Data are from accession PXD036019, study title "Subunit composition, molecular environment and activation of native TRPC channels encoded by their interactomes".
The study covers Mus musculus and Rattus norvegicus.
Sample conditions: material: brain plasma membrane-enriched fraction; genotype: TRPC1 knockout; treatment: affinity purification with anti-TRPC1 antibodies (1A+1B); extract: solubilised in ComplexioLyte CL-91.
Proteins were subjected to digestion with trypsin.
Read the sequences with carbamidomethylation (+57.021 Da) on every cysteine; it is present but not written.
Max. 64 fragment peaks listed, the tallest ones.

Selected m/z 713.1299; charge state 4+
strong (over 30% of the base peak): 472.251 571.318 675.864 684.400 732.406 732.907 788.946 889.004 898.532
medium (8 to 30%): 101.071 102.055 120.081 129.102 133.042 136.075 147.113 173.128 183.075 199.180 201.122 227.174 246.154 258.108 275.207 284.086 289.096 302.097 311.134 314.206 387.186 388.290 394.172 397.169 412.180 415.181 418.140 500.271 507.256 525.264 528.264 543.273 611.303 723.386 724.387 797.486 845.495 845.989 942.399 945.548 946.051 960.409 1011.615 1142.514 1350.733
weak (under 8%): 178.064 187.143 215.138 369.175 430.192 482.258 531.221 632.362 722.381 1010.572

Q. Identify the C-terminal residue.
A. Lysine, written K.

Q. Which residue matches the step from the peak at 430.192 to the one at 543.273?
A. They sit 113.081 apart, and that matches leucine or isoleucine (L/I) (residue mass 113.084).

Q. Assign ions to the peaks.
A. 101.071 imm Q, 102.055 a1, 129.102 y1-H2O, 133.042 imm C(cam), 136.075 imm Y, 147.113 y1, 183.075 b2-H2O, 275.207 y2, 311.134 b3-H2O, 314.206 LSL internal, 388.290 y3, 412.180 b4-H2O, 418.140 CQE internal, 430.192 b4, 525.264 b5-H2O, 531.221 LCQE internal, 543.273 b5, 632.362 y5, 675.864 y11^2, 732.406 y12^2, 732.907 y12^2 M+1, 788.946 y13^2, 845.495 y14^2, 845.989 y14^2 M+1, 889.004 y15^2, 942.399 b8-H2O, 945.548 y16^2, 946.051 y16^2 M+1, 960.409 b8, 1142.514 b10-H2O, 1350.733 y11

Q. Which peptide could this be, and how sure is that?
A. EAQTLCQELSLLIGEQYLKDELKK
Est. probability: 0.99
Likely interfering peptide: EGDLITLLVPEAR (2+, m/z 713.40): 246.154 y2, 302.097 b3, 415.181 b4, 472.251 y4, 528.264 b5, 571.318 y5, 684.400 y6, 797.486 y7, 898.532 y8, 1011.615 y9